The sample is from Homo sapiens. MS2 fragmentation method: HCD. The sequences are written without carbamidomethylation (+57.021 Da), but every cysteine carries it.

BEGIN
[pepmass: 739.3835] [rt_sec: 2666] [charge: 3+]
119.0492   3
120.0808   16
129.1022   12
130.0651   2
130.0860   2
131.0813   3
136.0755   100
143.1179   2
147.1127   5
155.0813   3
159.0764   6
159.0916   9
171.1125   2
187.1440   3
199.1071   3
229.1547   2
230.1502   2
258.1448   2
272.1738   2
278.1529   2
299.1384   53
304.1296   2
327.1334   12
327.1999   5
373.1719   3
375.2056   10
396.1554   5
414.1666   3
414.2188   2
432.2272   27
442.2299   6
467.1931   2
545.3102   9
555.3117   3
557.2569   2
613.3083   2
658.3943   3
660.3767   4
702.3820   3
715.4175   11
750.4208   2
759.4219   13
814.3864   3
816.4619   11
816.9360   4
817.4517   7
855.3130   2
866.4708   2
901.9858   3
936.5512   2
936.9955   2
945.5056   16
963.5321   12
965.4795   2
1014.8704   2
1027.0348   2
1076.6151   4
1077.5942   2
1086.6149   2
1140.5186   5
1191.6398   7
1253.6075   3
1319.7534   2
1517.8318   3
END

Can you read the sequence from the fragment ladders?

The precursor's neutral mass is 2215.129 Da, given m/z 739.3835 and charge 3+.

Starting from water plus a proton (19.018), the y series reads from the C-terminus:
y1 147.1127: +128.0949 = K
y2 278.1529: +131.0402 = M
y3 375.2056: +97.0527 = P
y4 432.2272: +57.0216 = G
y5 545.3102: +113.0830 = L/I
y6 658.3943: +113.0841 = L/I
y7 715.4175: +57.0232 = G
y8 816.4619: +101.0444 = T
y9 963.5321: +147.0702 = F
y10 1076.6151: +113.0830 = L/I
y11 1191.6398: +115.0247 = D
y? 1517.8318: +326.1920 = a gap (residues unknown)
Spacing between the final y ion and MH+: 698.30 = a gap (residues unknown)

b ladder as read from the N-terminus, with a proton (1.007) as the base:
b2 327.1334: +326.1261 = tentatively Y + Y
b3 414.1666: +87.0332 = S
b? 1140.5186: +726.3520 = a gap (residues unknown)
b? 1253.6075: +113.0889 = L/I

b 414.1666 plus y 1517.8318 differs from the neutral mass plus two protons by 285.14 = possibly E + R, or V + W (order not shown)

These singly charged ions give only part of the sequence: [326.1261 Da]S[285.14 Da][326.1920 Da]DLFTGLLGPMK. Leu and Ile weigh the same, so both are written L.

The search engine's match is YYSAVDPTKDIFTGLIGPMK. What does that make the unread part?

326.1261 Da is YY, whose residues add up to 326.127.
285.14 Da is AVD, whose residues add up to 285.132.
326.1920 Da is PTK, whose residues add up to 326.195.
Its calculated mass is 2215.123 Da, and the precursor gives 2215.129.

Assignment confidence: 99%
Marked peaks:
ion	m/z
imm F	120.0808
y1-H2O	129.1022
y1-NH3	130.0860
int(SA-CO)	131.0813
imm Y	136.0755
int(AV-CO)	143.1179
y1	147.1127
int(GP)	155.0813
int(SA)	159.0764
int(AV)	171.1125
int(PT)	199.1071
int(TK)	230.1502
int(SAV)	258.1448
y2	278.1529
a2	299.1384
b2	327.1334
int(PTK)	327.1999
int(SAVD)	373.1719
y3	375.2056
b3-H2O	396.1554
b3	414.1666
y4-H2O	414.2188
y4	432.2272
int(DPTK)	442.2299
b4-H2O	467.1931
y5	545.3102
int(PTKDI)	555.3117
y6	658.3943
y12^2+	660.3767
y13-NH3^2+	702.3820
y7	715.4175
y14-H2O^2+	750.4208
y14^2+	759.4219
y8	816.4619
y15^2+	816.9360
y16^2+	866.4708
y17^2+	901.9858
y18-NH3^2+	936.9955
y18^2+	945.5056
y9	963.5321
y19^2+	1027.0348
y10	1076.6151
b10	1140.5186
y11	1191.6398
b11	1253.6075
y14	1517.8318